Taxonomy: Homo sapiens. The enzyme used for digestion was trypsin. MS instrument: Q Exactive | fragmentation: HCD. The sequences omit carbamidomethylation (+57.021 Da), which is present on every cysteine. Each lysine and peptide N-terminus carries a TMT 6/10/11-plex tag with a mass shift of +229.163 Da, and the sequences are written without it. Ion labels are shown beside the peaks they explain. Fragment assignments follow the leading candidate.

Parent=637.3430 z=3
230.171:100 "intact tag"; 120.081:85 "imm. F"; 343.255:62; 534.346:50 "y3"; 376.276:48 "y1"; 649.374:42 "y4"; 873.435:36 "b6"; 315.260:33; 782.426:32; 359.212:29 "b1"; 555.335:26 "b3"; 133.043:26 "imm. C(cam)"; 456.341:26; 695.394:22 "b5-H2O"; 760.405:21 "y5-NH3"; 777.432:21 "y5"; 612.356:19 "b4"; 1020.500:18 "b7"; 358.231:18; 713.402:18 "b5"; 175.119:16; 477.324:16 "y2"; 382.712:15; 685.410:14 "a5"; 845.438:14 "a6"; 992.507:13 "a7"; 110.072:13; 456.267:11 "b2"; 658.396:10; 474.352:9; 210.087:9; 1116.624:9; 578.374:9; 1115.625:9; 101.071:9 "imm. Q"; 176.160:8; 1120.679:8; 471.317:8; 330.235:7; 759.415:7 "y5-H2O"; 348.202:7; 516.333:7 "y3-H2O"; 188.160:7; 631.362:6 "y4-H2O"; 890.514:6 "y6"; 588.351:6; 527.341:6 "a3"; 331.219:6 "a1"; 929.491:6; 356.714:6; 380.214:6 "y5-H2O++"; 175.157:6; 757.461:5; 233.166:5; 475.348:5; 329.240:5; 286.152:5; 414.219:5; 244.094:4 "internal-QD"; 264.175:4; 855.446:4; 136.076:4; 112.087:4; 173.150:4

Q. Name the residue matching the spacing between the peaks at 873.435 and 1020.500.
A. Spacing 147.065 -> phenylalanine (F), residue mass 147.068.

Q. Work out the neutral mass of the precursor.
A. Multiplying (m/z − 1.00728) by 3 gives a neutral mass of 1909.007 Da.

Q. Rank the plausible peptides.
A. EPVGTCFLQDGTK
Conf.: very strong, 99%
Not ruled out: -